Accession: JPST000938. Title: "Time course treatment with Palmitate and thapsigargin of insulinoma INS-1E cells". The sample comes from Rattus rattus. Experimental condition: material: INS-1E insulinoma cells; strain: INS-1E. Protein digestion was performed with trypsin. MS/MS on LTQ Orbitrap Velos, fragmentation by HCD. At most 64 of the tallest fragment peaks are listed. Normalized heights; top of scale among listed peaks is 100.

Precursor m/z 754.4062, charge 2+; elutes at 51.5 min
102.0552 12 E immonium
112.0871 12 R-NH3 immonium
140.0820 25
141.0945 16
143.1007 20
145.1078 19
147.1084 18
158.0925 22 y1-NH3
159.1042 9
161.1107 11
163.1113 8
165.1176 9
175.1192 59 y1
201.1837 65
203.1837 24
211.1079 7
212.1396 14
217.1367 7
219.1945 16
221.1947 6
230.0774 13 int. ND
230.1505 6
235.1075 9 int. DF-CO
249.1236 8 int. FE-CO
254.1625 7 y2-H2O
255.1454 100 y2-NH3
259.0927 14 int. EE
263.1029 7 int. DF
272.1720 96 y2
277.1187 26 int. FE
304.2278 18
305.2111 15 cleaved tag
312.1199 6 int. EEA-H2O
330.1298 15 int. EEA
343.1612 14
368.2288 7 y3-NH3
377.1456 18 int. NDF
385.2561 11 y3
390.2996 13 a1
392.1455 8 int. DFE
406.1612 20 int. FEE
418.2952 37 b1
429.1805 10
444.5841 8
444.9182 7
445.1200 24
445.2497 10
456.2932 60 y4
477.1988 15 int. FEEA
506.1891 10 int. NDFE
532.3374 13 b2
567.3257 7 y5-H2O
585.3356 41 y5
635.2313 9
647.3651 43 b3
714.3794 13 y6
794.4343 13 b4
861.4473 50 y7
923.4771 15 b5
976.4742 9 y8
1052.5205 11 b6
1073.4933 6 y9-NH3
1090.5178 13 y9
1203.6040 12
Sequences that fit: {"[iTRAQ8plex]-INDFEEAIPR": "99%"}
Modifications: an iTRAQ 8-plex tag on the N-terminus | Matched intensity: 69% | Source protein: Protein wntless homolog (Wls, Q6P689) | Order not fixed by the main ion series: none